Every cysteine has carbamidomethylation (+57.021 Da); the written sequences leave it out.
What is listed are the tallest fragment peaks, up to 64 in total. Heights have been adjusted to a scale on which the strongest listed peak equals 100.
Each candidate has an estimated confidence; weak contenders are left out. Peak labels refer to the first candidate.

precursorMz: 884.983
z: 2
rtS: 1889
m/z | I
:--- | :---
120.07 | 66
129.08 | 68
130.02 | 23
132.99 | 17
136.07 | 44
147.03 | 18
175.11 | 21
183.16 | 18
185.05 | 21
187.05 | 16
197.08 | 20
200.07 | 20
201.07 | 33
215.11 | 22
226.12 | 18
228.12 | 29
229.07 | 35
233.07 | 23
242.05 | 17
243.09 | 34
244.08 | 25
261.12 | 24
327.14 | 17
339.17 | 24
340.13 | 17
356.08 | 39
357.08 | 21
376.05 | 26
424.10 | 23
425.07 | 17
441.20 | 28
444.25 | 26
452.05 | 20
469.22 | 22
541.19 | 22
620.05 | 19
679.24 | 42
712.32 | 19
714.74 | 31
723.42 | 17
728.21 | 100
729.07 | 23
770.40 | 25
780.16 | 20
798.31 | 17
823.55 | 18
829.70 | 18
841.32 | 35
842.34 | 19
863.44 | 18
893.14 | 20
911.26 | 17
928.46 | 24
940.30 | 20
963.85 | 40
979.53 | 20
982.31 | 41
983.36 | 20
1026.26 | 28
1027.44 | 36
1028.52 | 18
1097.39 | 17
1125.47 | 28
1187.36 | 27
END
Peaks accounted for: 147.03 y1 | 261.12 y2 | 728.21 y6 | 841.32 y7 | 940.30 y8 | 1027.44 y9 | 1187.36 y10 | 228.12 b2 | 356.08 b4 | 469.22 b5 | 928.46 b9 | 129.08 y1-18 | 243.09 y2-18 | 339.17 b4-17 | 452.05 b5-17 | 911.26 b9-17 | 200.07 a2 | 441.20 a5 | 729.07 y6 isotope | 842.34 y7 isotope | 1028.52 y9 isotope
Proposed sequence: INAGLLCSVLPQLENK - 99%
Calculated mass: 1767.9553 Da
Intensity explained: 38%
Organism: Drosophila melanogaster
Observed mass: 1767.951 Da
Order taken from the database: I1-N2, A3-G4, P11-E14

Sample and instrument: Organisms in this study: Drosophila melanogaster and Homo sapiens. The study identifies INTS13 germline variants in families with an oral-facial-digital ciliopathy and tests how they affect Integrator complex assembly. These runs are affinity pull-downs from nuclear extracts of S2 cells expressing tagged wild-type INTS13, the two patient-derived INTS13 variants, or INTS15, compared with control pull-downs, to identify co-purifying Integrator subunits. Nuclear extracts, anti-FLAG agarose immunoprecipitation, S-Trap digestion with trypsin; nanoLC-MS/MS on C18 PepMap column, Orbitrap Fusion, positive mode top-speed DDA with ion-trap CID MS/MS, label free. The sample: strain: S2. The digestion used trypsin. The peptides were measured on Orbitrap Fusion. Low-resolution MS/MS; allow 0.5 m/z on fragment masses.